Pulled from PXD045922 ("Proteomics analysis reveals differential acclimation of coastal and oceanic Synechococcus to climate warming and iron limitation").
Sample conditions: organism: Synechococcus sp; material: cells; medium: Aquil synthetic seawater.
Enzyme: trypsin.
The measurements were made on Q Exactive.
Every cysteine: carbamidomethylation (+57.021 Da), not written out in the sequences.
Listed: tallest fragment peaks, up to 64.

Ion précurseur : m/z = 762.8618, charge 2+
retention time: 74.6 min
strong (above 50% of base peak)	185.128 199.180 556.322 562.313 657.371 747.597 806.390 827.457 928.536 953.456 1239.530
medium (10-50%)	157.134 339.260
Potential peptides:
1. IATGNDFDESTGGLK, probability 90%
Molecular formula: C64H101N17O26 | Calculated monoisotopic mass: 1523.7104 Da | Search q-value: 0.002 | Observed mass: 1523.709 Da
Identified fragments: y8 806.390, y12 1239.530, y9 953.456, y6 562.313, b2 185.128, a2 157.134